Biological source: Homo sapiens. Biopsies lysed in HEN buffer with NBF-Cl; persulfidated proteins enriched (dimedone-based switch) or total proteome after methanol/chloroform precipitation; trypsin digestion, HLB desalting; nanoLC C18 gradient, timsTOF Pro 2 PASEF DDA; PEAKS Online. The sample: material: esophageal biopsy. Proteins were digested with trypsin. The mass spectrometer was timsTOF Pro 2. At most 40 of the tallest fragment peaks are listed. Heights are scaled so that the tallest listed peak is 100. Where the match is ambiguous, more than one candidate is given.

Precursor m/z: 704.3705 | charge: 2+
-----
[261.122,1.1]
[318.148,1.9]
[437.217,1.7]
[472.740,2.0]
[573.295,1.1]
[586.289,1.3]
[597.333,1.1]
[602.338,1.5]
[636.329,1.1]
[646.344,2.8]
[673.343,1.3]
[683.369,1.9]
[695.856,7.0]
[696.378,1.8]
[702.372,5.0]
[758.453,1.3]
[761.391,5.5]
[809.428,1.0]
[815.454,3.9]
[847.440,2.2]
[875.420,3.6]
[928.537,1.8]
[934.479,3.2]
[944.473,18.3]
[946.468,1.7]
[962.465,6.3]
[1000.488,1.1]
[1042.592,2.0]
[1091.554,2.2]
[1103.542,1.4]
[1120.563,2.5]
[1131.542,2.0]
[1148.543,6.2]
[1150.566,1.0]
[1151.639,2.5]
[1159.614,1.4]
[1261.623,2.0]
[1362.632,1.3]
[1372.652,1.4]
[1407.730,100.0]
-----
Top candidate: RTFLQDNSWIK
ID confidence: very high
Modifications: none | Formula: C64H98N18O18 | Share of listed intensity explained: 61% | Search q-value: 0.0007 | Precursor neutral mass: 1406.726 Da
Identified fragments:
-----
[261.122,1.1] <?>
[318.148,1.9] <?>
[437.217,1.7] <?>
[472.740,2.0] <?>
[573.295,1.1] <?>
[586.289,1.3] <?>
[597.333,1.1] <?>
[602.338,1.5] <?>
[636.329,1.1] <?>
[646.344,2.8] <?>
[673.343,1.3] <?>
[683.369,1.9] <?>
[695.856,7.0] <precursor-NH3²⁺>
[696.378,1.8] <?>
[702.372,5.0] <?>
[758.453,1.3] <?>
[761.391,5.5] <b6>
[809.428,1.0] <?>
[815.454,3.9] <?>
[847.440,2.2] <?>
[875.420,3.6] <?>
[928.537,1.8] <?>
[934.479,3.2] <?>
[944.473,18.3] <?>
[946.468,1.7] <?>
[962.465,6.3] <b8>
[1000.488,1.1] <?>
[1042.592,2.0] <?>
[1091.554,2.2] <?>
[1103.542,1.4] <?>
[1120.563,2.5] <?>
[1131.542,2.0] <?>
[1148.543,6.2] <b9>
[1150.566,1.0] <?>
[1151.639,2.5] <?>
[1159.614,1.4] <?>
[1261.623,2.0] <b10>
[1362.632,1.3] <?>
[1372.652,1.4] <?>
[1407.730,100.0] <precursor>
-----